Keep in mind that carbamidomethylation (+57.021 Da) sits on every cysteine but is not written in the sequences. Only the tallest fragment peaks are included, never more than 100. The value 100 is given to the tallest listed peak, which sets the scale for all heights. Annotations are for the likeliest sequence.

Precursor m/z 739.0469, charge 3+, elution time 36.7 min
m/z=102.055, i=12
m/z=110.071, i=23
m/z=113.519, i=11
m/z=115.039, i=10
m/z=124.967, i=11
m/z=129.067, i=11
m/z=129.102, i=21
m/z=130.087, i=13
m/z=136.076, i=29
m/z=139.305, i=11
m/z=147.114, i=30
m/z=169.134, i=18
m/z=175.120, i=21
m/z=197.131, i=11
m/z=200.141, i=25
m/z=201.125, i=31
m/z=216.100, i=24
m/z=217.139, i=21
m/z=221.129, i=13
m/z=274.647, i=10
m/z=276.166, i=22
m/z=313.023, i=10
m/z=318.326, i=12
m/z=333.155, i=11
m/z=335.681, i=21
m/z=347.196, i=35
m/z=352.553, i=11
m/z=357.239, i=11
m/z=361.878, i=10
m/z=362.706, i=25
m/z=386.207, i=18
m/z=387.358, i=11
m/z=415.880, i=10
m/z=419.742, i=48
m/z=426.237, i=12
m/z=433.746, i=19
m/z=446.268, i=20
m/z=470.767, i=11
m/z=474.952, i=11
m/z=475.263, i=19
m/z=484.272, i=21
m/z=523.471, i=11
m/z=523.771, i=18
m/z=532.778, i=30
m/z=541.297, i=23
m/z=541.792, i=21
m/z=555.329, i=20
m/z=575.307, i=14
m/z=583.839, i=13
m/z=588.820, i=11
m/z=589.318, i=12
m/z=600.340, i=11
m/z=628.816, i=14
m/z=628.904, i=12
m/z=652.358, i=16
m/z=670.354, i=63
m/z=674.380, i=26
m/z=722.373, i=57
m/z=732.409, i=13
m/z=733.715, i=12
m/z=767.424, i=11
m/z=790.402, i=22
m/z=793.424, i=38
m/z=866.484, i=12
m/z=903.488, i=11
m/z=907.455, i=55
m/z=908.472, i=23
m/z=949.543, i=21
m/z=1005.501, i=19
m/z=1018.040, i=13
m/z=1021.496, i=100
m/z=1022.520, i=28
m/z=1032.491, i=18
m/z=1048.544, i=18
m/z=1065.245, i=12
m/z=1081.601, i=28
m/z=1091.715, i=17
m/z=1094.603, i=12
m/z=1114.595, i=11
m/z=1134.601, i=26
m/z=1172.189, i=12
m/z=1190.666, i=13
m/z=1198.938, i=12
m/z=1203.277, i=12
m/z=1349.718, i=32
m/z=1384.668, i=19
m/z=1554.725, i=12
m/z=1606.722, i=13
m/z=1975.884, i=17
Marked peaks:
1021.496,y9
670.354,b5
722.373,y6
907.455,y8
793.424,y7
347.196,y3
532.778,b9-17^2
147.114,y1
1134.601,y10
541.297,b9^2
129.102,y1-18
335.681,b5^2
484.272,b8^2
555.329,b4
446.268,y4
475.263,b8-18^2
433.746,b7^2
652.358,b5-18
575.307,y5
130.087,y1-17
866.484,b7
589.318,b10-17^2
102.055,imm(E)
767.424,b6
588.820,b10-18^2
Candidate: [Acetyl]-LRKDDPVTNLNNAFEVAEK
Estimated confidence: firm
Chemical formula: C96H155N27O33
Calculated monoisotopic mass: 2214.1281 Da
Explained intensity: 40%
From protein: Alpha-actinin-4 (ACTN4, O43707)
Protein positions: 215-233

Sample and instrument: Species: Homo sapiens. The digesting enzyme was trypsin. Fragmentation: HCD.